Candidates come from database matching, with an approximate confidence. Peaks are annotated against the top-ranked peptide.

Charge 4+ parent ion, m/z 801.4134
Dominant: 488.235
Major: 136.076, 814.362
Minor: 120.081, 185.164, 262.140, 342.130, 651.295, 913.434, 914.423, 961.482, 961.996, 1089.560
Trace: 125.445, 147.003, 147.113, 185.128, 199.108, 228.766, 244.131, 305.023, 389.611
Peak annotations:
y1: 147.113
y2: 262.140
y4: 488.235
y5: 651.295
y6: 814.362
y7: 913.434
b16^2+: 961.482
y2-H2O: 244.131
int(LA): 185.128
int(PED): 342.130
immonium F: 120.081
immonium Y: 136.076
First choice: IRDIFSGVIYDREIDELAALVYYPEDK
Conf.: 0.90
Runners-up: -
Mass error: +0.3 ppm | Bond coverage: 7 of 26 | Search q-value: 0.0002 | From protein: Fructose-1,6-bisphosphatase class 3 (fbp, Q45597) | Taxon: Bacillus subtilis

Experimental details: The sample originates from Bacillus subtilis subsp. subtilis str. 168. Experimental condition: strain: 168. Digestion protease: trypsin. Acquired on Q Exactive.